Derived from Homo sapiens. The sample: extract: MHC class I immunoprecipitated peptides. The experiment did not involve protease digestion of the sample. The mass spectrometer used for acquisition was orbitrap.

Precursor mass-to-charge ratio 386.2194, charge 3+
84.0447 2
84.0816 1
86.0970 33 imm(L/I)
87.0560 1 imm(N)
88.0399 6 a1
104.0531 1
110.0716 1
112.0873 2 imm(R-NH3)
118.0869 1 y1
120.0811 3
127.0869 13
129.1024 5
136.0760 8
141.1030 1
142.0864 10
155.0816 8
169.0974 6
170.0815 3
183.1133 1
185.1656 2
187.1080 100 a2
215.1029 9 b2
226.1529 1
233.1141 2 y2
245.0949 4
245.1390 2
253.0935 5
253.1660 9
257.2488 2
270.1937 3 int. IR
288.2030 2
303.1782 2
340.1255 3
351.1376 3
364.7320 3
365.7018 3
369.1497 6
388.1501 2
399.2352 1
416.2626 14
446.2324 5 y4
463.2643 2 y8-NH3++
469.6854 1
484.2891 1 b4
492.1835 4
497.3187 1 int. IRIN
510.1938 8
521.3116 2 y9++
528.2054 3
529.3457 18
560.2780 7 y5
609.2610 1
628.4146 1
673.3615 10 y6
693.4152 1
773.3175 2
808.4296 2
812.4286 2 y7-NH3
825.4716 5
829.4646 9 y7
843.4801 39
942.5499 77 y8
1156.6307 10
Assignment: DVIRINGRDV
Match probability: 0.99
Next best: nothing close
Modified residues: none; Molecular formula: C48H85N17O16; Theoretical neutral mass: 1155.6360 Da; Error: +0.3 ppm; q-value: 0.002; Protein match: Semaphorin-6A (SEMA6A, Q9H2E6); Residues the ladder does not order: G7-R8